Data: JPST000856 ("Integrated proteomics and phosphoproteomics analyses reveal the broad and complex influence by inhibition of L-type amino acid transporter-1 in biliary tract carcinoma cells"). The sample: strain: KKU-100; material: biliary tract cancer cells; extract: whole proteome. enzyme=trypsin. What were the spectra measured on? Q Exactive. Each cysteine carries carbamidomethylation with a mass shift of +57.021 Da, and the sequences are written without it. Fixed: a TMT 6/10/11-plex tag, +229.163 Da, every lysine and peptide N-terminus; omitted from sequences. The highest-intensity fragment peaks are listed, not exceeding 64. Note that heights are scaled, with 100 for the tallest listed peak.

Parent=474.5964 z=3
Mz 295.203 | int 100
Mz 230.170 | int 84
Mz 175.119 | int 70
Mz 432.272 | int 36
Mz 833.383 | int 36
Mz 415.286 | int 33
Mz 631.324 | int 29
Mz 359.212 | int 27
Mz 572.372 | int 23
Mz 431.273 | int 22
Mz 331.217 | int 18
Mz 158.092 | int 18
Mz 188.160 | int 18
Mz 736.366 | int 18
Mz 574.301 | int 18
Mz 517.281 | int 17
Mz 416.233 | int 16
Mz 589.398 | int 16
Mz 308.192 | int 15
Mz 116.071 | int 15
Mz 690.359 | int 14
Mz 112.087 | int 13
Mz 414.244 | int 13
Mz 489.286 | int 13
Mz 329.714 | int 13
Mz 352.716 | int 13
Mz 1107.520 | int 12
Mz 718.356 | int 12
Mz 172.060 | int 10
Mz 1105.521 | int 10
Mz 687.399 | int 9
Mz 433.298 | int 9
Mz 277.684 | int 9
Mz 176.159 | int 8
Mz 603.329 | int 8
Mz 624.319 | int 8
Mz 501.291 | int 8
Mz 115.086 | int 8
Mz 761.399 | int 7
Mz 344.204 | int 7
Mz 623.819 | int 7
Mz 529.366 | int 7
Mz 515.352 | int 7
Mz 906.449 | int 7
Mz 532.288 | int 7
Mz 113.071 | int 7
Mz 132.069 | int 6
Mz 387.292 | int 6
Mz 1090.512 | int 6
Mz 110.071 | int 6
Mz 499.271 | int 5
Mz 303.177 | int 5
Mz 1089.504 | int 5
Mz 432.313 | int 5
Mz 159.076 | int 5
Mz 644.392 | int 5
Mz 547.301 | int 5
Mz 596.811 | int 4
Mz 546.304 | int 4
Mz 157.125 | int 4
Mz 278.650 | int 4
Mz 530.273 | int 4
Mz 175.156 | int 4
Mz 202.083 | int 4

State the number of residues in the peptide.
Length: 10 residues.

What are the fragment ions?
y1 +R 175.119, y3 +GK 589.398, y3++ 295.203, y4++ +N[Deamidated] 352.716, y9++ 532.288, b1 +E 359.212, b2 +G 416.233, b3 +T 517.281, b4 +G 574.301, b5 +G 631.324, b6 +S 718.356, b7 +N[Deamidated] 833.383, y1-NH3 158.092, y2-NH3 515.352, y3-NH3 572.372, y4-NH3 687.399, y4-NH3++ 344.204, b3-H2O 499.271, a1 331.217, a3 489.286, a4 546.304, a5 603.329, a6 690.359, internal-GT 159.076, internal-GGS 202.083, internal-GK-CO 387.292, internal-GK 415.286, immonium R-NH3 112.087, tag ion 230.170

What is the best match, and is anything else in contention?
1. EGTGGSN[Deamidated]GKR (near certain, 99%)